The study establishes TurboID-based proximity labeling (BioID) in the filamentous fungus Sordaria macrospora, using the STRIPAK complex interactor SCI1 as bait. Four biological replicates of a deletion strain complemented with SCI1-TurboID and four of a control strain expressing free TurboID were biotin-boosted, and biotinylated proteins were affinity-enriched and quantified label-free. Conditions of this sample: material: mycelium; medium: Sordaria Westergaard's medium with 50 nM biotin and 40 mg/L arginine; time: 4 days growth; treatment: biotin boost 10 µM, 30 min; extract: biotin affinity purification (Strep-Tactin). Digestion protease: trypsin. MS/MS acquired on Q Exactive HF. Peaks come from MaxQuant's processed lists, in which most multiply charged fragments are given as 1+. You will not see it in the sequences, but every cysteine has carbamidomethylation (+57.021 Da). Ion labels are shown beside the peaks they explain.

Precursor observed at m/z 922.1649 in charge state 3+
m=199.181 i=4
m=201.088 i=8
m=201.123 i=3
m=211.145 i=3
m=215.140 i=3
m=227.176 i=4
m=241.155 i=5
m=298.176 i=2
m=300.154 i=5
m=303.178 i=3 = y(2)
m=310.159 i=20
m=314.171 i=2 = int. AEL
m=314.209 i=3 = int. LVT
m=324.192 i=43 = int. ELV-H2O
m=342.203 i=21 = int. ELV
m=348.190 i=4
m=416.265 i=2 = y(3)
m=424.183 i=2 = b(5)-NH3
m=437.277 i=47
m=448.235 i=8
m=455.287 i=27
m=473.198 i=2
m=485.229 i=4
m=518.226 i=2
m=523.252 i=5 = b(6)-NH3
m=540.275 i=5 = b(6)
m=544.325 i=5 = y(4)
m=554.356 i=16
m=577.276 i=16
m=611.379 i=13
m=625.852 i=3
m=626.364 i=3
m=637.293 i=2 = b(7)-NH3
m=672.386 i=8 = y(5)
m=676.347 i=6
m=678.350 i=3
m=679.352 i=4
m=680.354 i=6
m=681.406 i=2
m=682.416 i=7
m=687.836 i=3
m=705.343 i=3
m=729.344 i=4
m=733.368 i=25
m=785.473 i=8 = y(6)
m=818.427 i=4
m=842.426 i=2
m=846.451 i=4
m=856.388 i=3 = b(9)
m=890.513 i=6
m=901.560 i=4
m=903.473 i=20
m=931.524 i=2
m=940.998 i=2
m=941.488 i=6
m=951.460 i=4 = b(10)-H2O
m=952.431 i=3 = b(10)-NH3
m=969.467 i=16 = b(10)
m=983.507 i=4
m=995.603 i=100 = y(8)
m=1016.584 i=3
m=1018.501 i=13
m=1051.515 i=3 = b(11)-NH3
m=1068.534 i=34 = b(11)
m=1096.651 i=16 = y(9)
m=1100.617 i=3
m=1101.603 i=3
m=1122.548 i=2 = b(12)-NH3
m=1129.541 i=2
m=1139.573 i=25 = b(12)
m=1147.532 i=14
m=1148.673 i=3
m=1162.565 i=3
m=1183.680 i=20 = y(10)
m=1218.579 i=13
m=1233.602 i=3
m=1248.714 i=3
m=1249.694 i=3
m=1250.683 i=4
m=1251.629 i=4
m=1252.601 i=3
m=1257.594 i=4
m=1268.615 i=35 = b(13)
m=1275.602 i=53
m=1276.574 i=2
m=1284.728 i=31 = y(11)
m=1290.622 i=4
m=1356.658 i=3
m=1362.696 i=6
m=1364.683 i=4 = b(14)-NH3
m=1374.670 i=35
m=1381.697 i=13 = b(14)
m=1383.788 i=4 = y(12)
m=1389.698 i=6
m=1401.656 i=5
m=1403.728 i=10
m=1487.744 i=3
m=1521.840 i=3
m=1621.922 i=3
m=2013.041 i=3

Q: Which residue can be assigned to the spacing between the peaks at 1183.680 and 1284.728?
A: The spacing comes out at 101.048. That corresponds to threonine (T), residue mass 101.048.

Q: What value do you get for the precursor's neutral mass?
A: Using (m/z − 1.00728) × 3, the mass is 2763.473 Da.

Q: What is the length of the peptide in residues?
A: 26 residues in total.

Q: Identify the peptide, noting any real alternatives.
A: AGPTNVNDSLVAELVTSTPLLQQLQR (confidence 0.99)

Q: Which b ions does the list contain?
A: b6, b9, b10, b11, b12, b13 and b14.

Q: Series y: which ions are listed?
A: y2, y3, y4, y5, y6, y8, y9, y10, y11 and y12.

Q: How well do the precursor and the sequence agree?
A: Theoretical m/z = 922.1662, thus error = -1.4 ppm.